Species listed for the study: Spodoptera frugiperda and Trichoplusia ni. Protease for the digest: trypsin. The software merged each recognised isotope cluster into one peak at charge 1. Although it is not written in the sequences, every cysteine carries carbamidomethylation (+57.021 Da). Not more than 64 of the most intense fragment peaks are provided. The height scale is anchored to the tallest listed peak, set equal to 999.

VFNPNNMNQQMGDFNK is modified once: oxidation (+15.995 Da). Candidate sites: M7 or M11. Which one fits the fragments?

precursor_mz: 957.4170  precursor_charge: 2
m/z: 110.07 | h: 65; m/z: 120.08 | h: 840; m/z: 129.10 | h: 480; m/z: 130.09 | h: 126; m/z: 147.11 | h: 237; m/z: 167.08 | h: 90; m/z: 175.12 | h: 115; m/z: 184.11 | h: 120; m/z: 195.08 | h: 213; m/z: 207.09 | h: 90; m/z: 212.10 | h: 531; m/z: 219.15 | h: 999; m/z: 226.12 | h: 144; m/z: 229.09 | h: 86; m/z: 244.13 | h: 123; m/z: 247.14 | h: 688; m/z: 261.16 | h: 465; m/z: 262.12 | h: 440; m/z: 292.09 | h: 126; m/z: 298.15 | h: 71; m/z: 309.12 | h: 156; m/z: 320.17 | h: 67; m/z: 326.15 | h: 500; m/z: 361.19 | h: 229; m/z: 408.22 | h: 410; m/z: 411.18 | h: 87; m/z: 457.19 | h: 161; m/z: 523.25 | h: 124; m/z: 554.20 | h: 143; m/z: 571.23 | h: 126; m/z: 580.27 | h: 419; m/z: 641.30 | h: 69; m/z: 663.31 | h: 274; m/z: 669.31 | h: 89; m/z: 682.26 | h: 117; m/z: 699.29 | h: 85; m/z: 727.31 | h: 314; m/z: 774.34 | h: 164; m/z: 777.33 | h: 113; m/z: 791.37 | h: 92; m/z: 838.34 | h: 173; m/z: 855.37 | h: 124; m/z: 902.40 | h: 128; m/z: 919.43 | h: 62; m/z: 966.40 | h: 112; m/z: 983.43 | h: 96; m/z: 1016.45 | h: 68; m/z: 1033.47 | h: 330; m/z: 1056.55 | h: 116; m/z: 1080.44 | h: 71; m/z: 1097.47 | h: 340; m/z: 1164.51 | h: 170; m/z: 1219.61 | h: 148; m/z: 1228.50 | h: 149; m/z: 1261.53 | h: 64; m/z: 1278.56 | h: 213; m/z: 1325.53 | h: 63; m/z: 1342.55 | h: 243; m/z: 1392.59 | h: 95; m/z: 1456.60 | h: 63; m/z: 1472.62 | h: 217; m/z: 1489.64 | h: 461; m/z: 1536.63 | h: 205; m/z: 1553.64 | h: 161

The peptide is VFNPNNMNQQM[+15.9949]GDFNK; the site is M11. The site that agrees with y(6) at 727.31, y(7) at 855.37 and y(9) at 1097.47 is M11 and not M7.

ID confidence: 99%
Peak labels:
m/z 219.15: a(2)
m/z 120.08: F immonium
m/z 247.14: b(2)
m/z 212.10: internal NP
m/z 326.15: internal NPN
m/z 129.10: y(1)-H2O
m/z 261.16: y(2)
m/z 1489.64: y(13)-CH4SO
m/z 262.12: internal FN
m/z 580.27: y(5)
m/z 408.22: y(3)
m/z 1097.47: y(9)
m/z 1033.47: y(9)-CH4SO
m/z 727.31: y(6)
m/z 663.31: y(6)-CH4SO
m/z 1342.55: y(11)
m/z 147.11: y(1)
m/z 361.19: b(3)
m/z 1278.56: y(11)-CH4SO
m/z 1536.63: y(13)-NH3
m/z 838.34: y(7)-NH3
m/z 1164.51: y(10)-CH4SO
m/z 1553.64: y(13)
m/z 457.19: internal PNNM
m/z 1228.50: y(10)
m/z 130.09: y(1)-NH3
m/z 571.23: internal PNNMN
m/z 523.25: y(4)
m/z 855.37: y(7)
m/z 244.13: y(2)-NH3
m/z 184.11: internal NP-CO
m/z 777.33: y(13)^2+
m/z 966.40: y(8)-NH3
m/z 983.43: y(8)
m/z 1392.59: y(12)-CH4SO
m/z 791.37: y(7)-CH4SO
m/z 229.09: internal NN
m/z 699.29: internal PNNMNQ
m/z 1080.44: y(9)-NH3
m/z 1456.60: y(12)
m/z 1325.53: y(11)-NH3
m/z 919.43: y(8)-CH4SO